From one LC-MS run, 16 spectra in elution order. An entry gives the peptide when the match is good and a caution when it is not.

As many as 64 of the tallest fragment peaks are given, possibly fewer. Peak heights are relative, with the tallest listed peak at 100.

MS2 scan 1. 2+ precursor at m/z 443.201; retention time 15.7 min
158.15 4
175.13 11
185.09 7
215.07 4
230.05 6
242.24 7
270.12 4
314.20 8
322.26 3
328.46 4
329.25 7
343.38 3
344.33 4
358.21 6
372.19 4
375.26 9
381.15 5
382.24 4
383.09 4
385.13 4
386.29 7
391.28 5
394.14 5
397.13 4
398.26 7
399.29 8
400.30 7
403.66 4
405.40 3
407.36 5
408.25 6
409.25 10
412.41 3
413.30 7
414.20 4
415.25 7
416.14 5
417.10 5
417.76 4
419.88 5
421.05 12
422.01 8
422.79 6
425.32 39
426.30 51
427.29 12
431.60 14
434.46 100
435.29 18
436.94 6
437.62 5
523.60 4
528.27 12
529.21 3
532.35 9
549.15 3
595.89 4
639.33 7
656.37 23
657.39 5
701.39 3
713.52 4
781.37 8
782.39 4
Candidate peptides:
1. NDQDVER[Label:13C(6)15N(4)] | 99%
Peak identities: 185.09 (y_1), 230.05 (b_2), 314.20 (y_2), 358.21 (b_3), 413.30 (y_3), 434.46 (precursor-H2O(2+)), 528.27 (y_4), 529.21 (y_4 iso1), 639.33 (y_5-NH3), 656.37 (y_5), 657.39 (y_5 iso1), 701.39 (b_6)

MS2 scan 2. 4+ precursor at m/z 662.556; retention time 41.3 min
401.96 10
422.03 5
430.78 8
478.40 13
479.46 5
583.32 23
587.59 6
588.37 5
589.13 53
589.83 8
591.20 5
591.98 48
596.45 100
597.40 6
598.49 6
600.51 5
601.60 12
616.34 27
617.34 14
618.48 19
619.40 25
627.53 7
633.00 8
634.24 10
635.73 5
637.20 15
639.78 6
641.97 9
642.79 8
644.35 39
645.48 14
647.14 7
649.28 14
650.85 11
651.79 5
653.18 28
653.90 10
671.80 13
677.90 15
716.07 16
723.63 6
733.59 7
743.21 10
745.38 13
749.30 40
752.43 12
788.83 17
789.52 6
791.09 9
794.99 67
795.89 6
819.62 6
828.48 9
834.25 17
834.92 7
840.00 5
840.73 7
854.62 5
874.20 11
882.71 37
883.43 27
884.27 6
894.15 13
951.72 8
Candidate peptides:
1. TYHVDEHPSDTYPEDDKNIKDK with an M+1 precursor | 99%
Peak identities: 589.13 (y_15(3+)), 596.45 (b_15(3+)), 601.60 (y_10(2+)), 616.34 (b_5), 641.97 (b_11(2+)), 733.59 (y_12(2+)), 745.38 (b_6 or y_6), 749.30 (y_19(3+)), 791.09 (y_13(2+)), 794.99 (y_20(3+)), 834.25 (b_21(3+) or y_14(2+)), 882.71 (y_15(2+) or b_7), 894.15 (b_15(2+))

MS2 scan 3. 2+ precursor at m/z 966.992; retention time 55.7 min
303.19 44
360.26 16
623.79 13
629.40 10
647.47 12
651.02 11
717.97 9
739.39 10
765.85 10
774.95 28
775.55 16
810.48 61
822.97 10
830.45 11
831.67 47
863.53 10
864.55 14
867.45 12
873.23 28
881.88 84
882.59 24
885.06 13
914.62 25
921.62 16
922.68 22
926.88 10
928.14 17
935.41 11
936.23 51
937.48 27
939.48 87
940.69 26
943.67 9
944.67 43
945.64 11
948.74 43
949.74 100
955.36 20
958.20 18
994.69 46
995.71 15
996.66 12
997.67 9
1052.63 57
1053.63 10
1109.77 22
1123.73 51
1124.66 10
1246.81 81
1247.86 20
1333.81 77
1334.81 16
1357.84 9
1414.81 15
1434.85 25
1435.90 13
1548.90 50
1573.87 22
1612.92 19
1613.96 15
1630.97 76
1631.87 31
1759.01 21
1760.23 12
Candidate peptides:
1. GITINTSH[Carbamidomethyl]IEYQTDKR | 75%
2. another sequence or form | 25%
Peak identities: 303.19 (y_2), 629.40 (y_5-H2O), 647.47 (y_5), 717.97 (y_11(2+)), 774.95 (y_12(2+)), 810.48 (y_6), 831.67 (y_13(2+)), 863.53 (b_8-H2O), 864.55 (b_8-NH3), 881.88 (y_14(2+) or b_8), 921.62 (y_7-H2O), 939.48 (y_7), 958.20 (precursor-H2O(2+)), 994.69 (b_9), 995.71 (b_9 iso1), 1052.63 (y_8), 1053.63 (y_8 iso1), 1123.73 (b_10), 1124.66 (b_10 iso1), 1246.81 (y_9), 1247.86 (y_9 iso1), 1333.81 (y_10), 1334.81 (y_10 iso1), 1414.81 (b_12), 1434.85 (y_11), 1435.90 (y_11 iso1), 1548.90 (y_12), 1612.92 (b_14-H2O), 1613.96 (b_14-H2O iso1), 1630.97 (b_14), 1631.87 (b_14 iso1), 1759.01 (b_15)

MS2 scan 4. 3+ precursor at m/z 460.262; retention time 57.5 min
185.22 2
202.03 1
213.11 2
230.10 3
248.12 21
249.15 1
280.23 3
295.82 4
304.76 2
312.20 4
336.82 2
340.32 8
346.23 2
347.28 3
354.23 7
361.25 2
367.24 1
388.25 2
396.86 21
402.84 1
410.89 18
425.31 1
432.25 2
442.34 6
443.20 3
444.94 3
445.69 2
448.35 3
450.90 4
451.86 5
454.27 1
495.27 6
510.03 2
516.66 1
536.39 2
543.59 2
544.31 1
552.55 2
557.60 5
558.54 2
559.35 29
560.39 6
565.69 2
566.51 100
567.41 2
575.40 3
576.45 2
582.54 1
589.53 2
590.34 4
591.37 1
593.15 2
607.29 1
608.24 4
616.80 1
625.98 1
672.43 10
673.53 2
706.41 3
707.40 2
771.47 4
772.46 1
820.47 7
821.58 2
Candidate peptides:
1. [Carbamidomethyl]-HGDKIVLPVDTK | 60%
2. H[Carbamidomethyl]GDKIVLPVDTK | 10%
3. another sequence or form | 30%
Same sequence; the site is what is uncertain.
Peak identities under the best match: 248.12 (y_2), 336.82 (y_6(2+)), 354.23 (b_6(2+)), 410.89 (b_7(2+)), 495.27 (b_4), 559.35 (y_5), 560.39 (y_5 iso1), 566.51 (b_10(2+)), 590.34 (b_5-H2O), 591.37 (b_5-H2O iso1), 608.24 (b_5), 672.43 (y_6), 673.53 (y_6 iso1), 771.47 (y_7), 772.46 (y_7 iso1), 820.47 (b_7), 821.58 (b_7 iso1)

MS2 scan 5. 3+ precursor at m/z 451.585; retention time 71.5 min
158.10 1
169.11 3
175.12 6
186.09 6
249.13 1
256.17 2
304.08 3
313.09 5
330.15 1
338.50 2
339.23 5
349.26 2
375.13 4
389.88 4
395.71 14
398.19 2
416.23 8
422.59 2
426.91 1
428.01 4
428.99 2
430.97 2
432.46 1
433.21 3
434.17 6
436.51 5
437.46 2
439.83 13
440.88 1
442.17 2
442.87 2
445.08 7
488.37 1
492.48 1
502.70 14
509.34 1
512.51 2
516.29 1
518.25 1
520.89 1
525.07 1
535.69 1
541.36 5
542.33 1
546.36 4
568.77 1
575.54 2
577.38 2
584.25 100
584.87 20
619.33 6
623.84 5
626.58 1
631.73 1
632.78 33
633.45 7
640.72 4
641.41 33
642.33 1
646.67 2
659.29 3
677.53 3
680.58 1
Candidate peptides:
1. ANYDVLK[Label:13C(6)15N(2)]LDGTK[Label:13C(6)15N(2)] | 99%
Peak identities: 169.11 (b_2-NH3), 186.09 (b_2), 256.17 (y_2), 313.09 (y_3), 395.71 (y_7(2+)), 502.70 (y_9(2+)), 541.36 (y_5), 542.33 (y_5 iso1), 584.25 (y_10(2+)), 632.78 (y_11-H2O(2+) or y_11-NH3(2+)), 641.41 (y_11(2+)), 677.53 (y_6)

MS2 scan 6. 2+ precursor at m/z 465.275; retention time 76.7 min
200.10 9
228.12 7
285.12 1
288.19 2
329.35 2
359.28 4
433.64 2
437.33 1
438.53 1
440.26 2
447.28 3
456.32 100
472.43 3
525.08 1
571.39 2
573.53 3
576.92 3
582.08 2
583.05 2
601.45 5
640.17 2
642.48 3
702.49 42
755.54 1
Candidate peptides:
1. [Carbamidomethyl]-GLTELALR | 70%
2. another sequence or form | 30%
Peak identities: 200.10 (a_2), 228.12 (b_2), 288.19 (y_2), 329.35 (b_3), 359.28 (y_3), 440.26 (b_4-H2O), 456.32 (precursor-H2O(2+)), 472.43 (y_4), 571.39 (b_5), 601.45 (y_5), 642.48 (b_6), 702.49 (y_6), 755.54 (b_7)

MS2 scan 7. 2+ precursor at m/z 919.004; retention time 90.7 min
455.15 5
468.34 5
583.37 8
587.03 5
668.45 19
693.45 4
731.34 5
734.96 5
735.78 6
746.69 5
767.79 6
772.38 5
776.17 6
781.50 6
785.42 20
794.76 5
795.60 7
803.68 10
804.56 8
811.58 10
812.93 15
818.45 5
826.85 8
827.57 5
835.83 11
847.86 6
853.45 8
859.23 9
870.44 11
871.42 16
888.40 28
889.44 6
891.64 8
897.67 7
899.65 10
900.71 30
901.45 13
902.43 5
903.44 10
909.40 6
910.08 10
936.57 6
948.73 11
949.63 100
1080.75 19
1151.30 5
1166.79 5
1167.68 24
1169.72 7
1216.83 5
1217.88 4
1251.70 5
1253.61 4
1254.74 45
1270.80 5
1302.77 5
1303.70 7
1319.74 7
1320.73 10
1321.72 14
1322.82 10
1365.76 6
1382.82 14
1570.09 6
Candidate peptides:
1. IVNQQSSMPAITVALEK[Label:13C(6)15N(2)] | 99%
Peak identities: 468.34 (y_4), 583.37 (b_5), 668.45 (y_6), 781.50 (y_7), 812.93 (y_15(2+)), 853.45 (y_16-H2O(2+)), 870.44 (b_8-H2O), 871.42 (b_8-NH3), 888.40 (b_8), 889.44 (b_8 iso1), 910.08 (precursor-H2O(2+)), 949.63 (y_9), 1080.75 (y_10), 1167.68 (y_11), 1169.72 (b_11), 1253.61 (b_12-NH3), 1254.74 (y_12), 1270.80 (b_12), 1365.76 (y_13-NH3), 1382.82 (y_13)

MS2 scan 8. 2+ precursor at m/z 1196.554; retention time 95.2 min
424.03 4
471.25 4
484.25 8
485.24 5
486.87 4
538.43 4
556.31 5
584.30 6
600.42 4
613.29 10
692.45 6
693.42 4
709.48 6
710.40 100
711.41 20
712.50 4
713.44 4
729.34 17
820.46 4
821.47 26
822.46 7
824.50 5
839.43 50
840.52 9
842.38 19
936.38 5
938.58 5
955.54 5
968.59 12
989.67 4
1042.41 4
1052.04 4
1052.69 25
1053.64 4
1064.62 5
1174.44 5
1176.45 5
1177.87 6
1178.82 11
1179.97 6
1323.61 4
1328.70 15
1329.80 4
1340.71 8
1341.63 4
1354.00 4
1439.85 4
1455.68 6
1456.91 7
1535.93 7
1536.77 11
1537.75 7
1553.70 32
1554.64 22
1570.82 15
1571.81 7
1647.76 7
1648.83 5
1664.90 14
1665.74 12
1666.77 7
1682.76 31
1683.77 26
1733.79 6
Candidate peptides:
1. LSDVDEYNQEFNVEPGNSLSK[Label:13C(6)15N(2)] | 99%
Peak identities: 538.43 (y_5-H2O), 556.31 (y_5), 600.42 (y_11(2+)), 613.29 (y_6), 692.45 (y_7-H2O), 710.40 (y_7), 711.41 (y_7 iso1), 729.34 (y_13(2+)), 821.47 (y_8-H2O), 839.43 (y_8), 840.52 (y_8 iso1), 936.38 (b_8), 938.58 (y_9), 989.67 (y_17(2+)), 1052.69 (y_10), 1053.64 (y_10 iso1), 1064.62 (b_9), 1176.45 (b_10-NH3), 1323.61 (b_11-NH3), 1328.70 (y_12), 1329.80 (y_12 iso1), 1340.71 (b_11), 1341.63 (b_11 iso1), 1536.77 (b_13-NH3), 1537.75 (b_13-NH3 iso1), 1553.70 (b_13), 1554.64 (b_13 iso1), 1570.82 (y_14), 1571.81 (y_14 iso1), 1682.76 (b_14), 1683.77 (b_14 iso1), 1733.79 (y_15)

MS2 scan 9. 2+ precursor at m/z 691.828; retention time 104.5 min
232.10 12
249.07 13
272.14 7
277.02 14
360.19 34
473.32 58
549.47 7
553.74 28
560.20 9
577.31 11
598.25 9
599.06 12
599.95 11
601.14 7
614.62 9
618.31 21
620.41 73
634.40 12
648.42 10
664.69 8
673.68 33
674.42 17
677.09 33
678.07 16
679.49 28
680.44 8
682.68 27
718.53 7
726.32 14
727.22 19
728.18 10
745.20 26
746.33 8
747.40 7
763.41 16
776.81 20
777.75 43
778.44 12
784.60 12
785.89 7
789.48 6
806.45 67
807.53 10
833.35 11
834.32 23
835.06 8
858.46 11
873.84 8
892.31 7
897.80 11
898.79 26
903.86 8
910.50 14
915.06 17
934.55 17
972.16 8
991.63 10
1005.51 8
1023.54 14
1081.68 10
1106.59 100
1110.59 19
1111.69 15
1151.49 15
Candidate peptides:
1. FEN[Deamidated]GQWFIQGR | 99%
Peak identities: 232.10 (y_2), 277.02 (b_2), 360.19 (y_3), 473.32 (y_4), 560.20 (b_5-NH3), 577.31 (b_5), 618.31 (y_10(2+)), 620.41 (y_5), 763.41 (b_6), 789.48 (y_6-NH3), 806.45 (y_6), 807.53 (y_6 iso1), 892.31 (b_7-H2O), 910.50 (b_7), 934.55 (y_7), 991.63 (y_8), 1005.51 (b_8-H2O), 1023.54 (b_8), 1106.59 (y_9), 1151.49 (b_9)

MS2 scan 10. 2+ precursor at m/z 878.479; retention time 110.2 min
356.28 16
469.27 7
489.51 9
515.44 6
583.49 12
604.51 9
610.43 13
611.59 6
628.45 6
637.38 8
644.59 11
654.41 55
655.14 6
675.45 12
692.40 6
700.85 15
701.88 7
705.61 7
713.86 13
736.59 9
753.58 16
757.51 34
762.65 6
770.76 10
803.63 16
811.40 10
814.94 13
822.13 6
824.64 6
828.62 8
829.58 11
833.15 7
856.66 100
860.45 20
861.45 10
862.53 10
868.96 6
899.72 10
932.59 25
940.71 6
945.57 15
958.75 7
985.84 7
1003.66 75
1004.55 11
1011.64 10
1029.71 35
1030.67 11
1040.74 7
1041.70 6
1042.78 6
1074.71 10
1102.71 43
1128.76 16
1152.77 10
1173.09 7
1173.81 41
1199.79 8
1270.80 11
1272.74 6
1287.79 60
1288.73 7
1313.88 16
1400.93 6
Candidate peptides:
1. [Delta:H(2)C(2)]-TDLINAVAEQADLTKK | 85%
2. another sequence or form | 15%
Peak identities: 356.28 (b_3), 469.27 (b_4), 489.51 (y_4), 583.49 (b_5), 604.51 (y_5), 637.38 (b_6-NH3), 644.59 (y_12(2+)), 654.41 (b_6), 675.45 (y_6), 736.59 (b_7-NH3), 753.58 (b_7), 757.51 (y_14(2+)), 803.63 (y_7), 824.64 (b_8), 932.59 (y_8), 1003.66 (y_9), 1004.55 (y_9 iso1), 1102.71 (y_10), 1152.77 (b_11), 1173.81 (y_11), 1270.80 (y_12-NH3), 1287.79 (y_12), 1288.73 (y_12 iso1), 1400.93 (y_13)

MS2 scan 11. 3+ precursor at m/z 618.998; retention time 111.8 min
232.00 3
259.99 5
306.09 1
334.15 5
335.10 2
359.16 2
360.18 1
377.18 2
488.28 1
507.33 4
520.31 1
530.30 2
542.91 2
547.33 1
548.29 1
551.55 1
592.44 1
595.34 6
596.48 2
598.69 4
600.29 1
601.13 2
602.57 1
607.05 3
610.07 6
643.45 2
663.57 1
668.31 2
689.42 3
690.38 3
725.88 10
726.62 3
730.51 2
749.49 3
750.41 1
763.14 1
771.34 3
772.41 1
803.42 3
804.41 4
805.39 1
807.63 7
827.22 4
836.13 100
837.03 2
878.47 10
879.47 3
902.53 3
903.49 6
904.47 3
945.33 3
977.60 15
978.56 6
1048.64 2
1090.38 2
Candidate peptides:
1. ALGYDIDK[Label:13C(6)15N(2)]EAQIDLFK[Label:13C(6)15N(2)] | 99%
Peak identities: 507.33 (b_9(2+)), 607.05 (b_11(2+)), 643.45 (y_5), 668.31 (y_11(2+)), 725.88 (y_12(2+)), 771.34 (y_6), 772.41 (y_6 iso1), 807.63 (y_13(2+)), 836.13 (y_14(2+))

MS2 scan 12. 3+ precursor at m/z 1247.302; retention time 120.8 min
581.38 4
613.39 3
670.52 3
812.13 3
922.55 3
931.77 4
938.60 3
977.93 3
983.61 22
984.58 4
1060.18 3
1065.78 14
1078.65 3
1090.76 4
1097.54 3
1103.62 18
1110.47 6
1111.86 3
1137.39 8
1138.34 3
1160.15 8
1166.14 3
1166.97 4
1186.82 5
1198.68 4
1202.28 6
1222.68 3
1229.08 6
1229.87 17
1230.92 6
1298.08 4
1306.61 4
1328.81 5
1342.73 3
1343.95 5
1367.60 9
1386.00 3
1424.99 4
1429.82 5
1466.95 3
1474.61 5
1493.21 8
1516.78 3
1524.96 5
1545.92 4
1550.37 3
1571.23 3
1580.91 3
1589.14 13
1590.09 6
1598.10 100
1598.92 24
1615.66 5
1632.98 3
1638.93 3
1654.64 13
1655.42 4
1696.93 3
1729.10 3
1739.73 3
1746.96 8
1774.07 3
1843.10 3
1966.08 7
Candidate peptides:
1. FNGIIPISQLSTHHIDSPSEVVKEGDEVEAYVTK with an M+1 precursor | 85%
2. another sequence or form | 15%
Peak identities: 581.38 (y_5), 938.60 (y_8), 983.61 (y_18(2+)), 1065.78 (y_29(3+)), 1103.62 (y_30(3+)), 1110.47 (y_10), 1137.39 (b_21(2+)), 1166.14 (y_21(2+)), 1186.82 (b_22(2+)), 1328.81 (y_24(2+)), 1367.60 (y_12), 1545.92 (b_14), 1589.14 (y_29-H2O(2+) or y_29-NH3(2+)), 1598.10 (y_29(2+)), 1654.64 (y_30(2+)), 1696.93 (b_31(2+)), 1774.07 (b_16), 1966.08 (y_18)

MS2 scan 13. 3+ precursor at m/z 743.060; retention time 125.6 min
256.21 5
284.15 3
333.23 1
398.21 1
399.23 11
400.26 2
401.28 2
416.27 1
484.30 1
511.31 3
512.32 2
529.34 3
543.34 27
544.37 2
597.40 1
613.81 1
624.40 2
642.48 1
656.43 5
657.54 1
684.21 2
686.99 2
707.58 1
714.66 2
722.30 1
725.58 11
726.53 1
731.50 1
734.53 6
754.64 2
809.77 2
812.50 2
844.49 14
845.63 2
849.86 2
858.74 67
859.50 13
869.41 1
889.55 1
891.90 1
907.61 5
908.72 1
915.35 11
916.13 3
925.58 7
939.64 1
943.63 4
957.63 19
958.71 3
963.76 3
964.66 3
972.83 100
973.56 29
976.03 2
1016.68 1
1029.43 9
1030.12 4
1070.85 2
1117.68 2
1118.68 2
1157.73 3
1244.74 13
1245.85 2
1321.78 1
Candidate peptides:
1. [Carbamidomethyl]-IIDIPSDVTVTFDGNHVTVK | 80%
2. another sequence or form | 20%
Peak identities: 256.21 (a_2), 284.15 (b_2), 399.23 (b_3), 400.26 (b_3 iso1), 858.74 (y_16(2+)), 915.35 (y_17(2+)), 972.83 (y_18(2+)), 1029.43 (y_19(2+)), 1117.68 (y_10), 1118.68 (y_10 iso1)

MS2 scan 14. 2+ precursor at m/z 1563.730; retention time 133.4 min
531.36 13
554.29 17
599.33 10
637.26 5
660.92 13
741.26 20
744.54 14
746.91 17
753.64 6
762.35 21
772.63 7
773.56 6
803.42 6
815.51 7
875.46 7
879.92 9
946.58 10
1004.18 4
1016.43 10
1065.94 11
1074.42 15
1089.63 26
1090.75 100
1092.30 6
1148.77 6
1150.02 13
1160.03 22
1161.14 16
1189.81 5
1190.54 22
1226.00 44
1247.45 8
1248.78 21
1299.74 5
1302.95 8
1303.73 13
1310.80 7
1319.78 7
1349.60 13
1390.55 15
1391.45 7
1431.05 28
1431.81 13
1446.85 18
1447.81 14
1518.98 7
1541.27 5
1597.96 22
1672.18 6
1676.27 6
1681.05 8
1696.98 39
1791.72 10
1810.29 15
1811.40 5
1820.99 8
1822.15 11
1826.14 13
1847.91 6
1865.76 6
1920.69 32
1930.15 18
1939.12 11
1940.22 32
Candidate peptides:
1. TVTFVELPGDEEESYQIVGSAESDAFNGK[Label:13C(6)15N(2)] | 90%
Peak identities: 772.63 (b_7-H2O), 946.58 (y_9), 1090.75 (y_11), 1092.30 (y_20(2+)), 1189.81 (y_12), 1226.00 (y_23(2+)), 1299.74 (b_12-H2O), 1302.95 (y_13), 1431.05 (y_14), 1446.85 (b_13), 1447.81 (b_13 iso1), 1681.05 (y_16), 1696.98 (b_15), 1939.12 (y_18)

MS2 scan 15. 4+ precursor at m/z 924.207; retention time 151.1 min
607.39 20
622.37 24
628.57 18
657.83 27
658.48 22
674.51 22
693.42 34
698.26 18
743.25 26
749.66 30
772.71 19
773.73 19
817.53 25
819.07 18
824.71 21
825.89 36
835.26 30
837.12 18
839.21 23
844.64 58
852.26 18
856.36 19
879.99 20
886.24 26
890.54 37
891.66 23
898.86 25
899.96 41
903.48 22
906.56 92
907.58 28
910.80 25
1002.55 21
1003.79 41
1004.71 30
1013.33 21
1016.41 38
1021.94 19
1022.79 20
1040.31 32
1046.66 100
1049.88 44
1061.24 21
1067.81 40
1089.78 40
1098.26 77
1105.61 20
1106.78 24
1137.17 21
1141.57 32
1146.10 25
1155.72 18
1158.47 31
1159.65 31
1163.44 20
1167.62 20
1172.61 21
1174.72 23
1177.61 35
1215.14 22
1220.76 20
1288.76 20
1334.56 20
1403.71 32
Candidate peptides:
1. RGITEADASINWALGLMNEGSQIIDNTTNLFGDR with an M+1 precursor | 70%
2. another sequence or form | 30%
Peak identities: 607.39 (y_5), 657.83 (b_12(2+)), 693.42 (b_13(2+)), 743.25 (b_7), 835.26 (b_16(2+)), 890.54 (y_16(2+)), 1021.94 (b_19(2+)), 1098.26 (y_20(2+)), 1158.47 (b_22(2+))

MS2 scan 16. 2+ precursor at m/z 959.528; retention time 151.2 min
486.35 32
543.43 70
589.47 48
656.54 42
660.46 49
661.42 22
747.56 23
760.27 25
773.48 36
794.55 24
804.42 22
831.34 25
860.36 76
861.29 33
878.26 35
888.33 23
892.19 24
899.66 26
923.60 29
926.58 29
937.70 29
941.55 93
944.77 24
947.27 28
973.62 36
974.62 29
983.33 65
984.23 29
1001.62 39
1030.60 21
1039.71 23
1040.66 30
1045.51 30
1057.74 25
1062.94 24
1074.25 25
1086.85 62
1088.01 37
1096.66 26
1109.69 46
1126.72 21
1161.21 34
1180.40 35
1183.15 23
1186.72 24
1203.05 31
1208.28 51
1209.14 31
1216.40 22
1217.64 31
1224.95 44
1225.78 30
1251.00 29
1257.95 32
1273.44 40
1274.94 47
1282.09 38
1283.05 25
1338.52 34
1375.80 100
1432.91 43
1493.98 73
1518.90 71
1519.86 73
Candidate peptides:
1. [Delta:H(2)C(2)]-FGLVAFASSLDQIGPLTR | 40%
2. another sequence or form | 60%
Peak identities: 486.35 (y_4), 543.43 (y_5), 656.54 (y_6), 899.66 (y_8), 1186.72 (y_11), 1257.95 (y_12), 1375.80 (b_13), 1432.91 (b_14)

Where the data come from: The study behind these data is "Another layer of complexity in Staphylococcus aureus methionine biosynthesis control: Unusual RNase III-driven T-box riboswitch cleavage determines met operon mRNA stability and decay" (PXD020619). Organism: Staphylococcus aureus subsp. aureus str. Newman. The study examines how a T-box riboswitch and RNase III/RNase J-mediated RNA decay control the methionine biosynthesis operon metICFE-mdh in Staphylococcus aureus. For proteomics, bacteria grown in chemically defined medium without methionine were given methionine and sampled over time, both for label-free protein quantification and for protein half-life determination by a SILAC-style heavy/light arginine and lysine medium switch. Protein digestion was performed with trypsin. Peptide fragmentation: CID. Fragment m/z values are accurate only to about 0.5.